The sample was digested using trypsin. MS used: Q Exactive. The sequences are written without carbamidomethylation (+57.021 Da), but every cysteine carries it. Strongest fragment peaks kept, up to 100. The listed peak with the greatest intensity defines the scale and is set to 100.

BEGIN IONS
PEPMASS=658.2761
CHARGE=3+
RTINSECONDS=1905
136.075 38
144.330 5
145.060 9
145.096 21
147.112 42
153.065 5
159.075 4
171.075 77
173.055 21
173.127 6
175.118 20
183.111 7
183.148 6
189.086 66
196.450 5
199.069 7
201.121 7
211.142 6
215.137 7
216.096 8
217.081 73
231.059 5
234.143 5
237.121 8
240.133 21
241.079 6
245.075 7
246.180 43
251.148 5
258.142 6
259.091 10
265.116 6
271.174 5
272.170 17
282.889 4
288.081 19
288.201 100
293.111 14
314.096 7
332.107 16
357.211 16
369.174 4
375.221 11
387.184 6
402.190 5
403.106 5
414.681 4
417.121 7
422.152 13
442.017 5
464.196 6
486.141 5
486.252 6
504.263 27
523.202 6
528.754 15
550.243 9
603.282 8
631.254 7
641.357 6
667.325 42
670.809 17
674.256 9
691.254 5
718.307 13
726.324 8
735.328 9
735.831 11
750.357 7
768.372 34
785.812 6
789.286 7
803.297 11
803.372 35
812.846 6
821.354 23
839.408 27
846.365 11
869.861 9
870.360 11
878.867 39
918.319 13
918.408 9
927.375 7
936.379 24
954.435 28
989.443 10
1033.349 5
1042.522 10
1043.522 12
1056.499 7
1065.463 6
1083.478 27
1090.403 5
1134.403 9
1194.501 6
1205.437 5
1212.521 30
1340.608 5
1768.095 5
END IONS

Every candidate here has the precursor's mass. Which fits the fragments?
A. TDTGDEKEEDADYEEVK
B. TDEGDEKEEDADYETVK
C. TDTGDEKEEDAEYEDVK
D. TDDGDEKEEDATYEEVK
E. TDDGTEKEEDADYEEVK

D; TDDGDEKEEDATYEEVK.

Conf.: 99%
Assigned peaks: {"Imm-Y": 136.075, "DG-CO internal": 145.060, "y1": 147.112, "DG internal": 173.055, "a2": 189.086, "b2-H2O": 199.069, "b2": 217.081, "DD internal": 231.059, "TY-CO internal": 237.121, "EK-H2O internal": 240.133, "EE-H2O internal": 241.079, "DE internal": 245.075, "y2": 246.180, "EK internal": 258.142, "EE internal": 259.091, "TY internal": 265.116, "DDG internal": 288.081, "YE internal": 293.111, "b3-H2O": 314.096, "b3": 332.107, "y3-H2O": 357.211, "EKE-H2O internal": 369.174, "y3": 375.221, "EKE internal": 387.184, "DDGD internal": 403.106, "DGDE internal": 417.121, "YEE internal": 422.152, "b5-H2O": 486.141, "y4-H2O": 486.252, "y4": 504.263, "TYEE internal": 523.202, "y5": 667.325, "y11²⁺": 670.809, "y12-H2O²⁺": 726.324, "y12²⁺": 735.328, "y12²⁺ M+1": 735.831, "y6-H2O": 750.357, "y6": 768.372, "y14-NH3²⁺": 812.846, "y14²⁺": 821.354, "y7": 839.408, "y15-H2O²⁺": 869.861, "y15-NH3²⁺": 870.360, "y15²⁺": 878.867, "y16-H2O²⁺": 927.375, "y16²⁺": 936.379, "y8": 954.435, "y9-H2O": 1065.463, "y9": 1083.478, "b10": 1134.403, "y10-H2O": 1194.501, "b11": 1205.437, "y10": 1212.521, "y11": 1340.608}